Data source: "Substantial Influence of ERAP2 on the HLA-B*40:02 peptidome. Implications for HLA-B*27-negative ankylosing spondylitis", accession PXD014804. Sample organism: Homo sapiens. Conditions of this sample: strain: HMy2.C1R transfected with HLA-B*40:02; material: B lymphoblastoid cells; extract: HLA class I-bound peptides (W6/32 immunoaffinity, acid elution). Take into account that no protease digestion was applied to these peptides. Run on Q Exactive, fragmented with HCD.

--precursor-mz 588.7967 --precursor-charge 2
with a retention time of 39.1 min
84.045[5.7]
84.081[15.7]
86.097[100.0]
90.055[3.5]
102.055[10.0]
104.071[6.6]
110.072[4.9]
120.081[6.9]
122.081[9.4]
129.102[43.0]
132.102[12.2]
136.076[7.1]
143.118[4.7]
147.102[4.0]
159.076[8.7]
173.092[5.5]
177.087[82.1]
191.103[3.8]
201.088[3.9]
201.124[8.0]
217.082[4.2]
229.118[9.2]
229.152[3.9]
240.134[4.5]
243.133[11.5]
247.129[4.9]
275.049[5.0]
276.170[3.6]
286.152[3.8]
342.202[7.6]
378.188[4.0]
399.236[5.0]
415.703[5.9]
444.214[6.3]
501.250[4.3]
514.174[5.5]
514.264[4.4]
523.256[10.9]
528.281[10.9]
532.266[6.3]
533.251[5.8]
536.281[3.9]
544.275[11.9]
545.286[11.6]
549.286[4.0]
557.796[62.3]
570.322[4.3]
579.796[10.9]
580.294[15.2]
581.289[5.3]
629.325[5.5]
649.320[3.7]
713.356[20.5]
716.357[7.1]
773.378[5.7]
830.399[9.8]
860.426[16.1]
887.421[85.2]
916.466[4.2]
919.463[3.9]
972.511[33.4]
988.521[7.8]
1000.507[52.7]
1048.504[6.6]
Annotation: 84.05 imm E-H2O; 86.10 imm L/I; 90.06 y1; 102.06 imm E; 159.08 y2-H2O; 177.09 y2; 201.12 internal-IS; 243.13 internal-EL; 286.15 b2; 378.19 b7-H2O(2+); 399.24 b3; 415.70 b8(2+); 444.21 b9(2+); 528.28 b4; 544.28 b11(2+); 579.80 precursor-H2O(2+); 580.29 precursor-H2O(2+) 13C; 629.33 b5; 649.32 y8; 716.36 b6; 773.38 b7; 830.40 b8; 887.42 b9; 972.51 a10; 1000.51 b10
First choice: RELETSGGGISA (confidence 99%)
Modifications: none
Chemical formula: C47H81N15O20
Bond coverage: 10 of 11
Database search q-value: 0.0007
From protein: Zinc finger and BTB domain-containing protein 9 (ZBTB9, Q96C00)
Observed mass: 1175.579 Da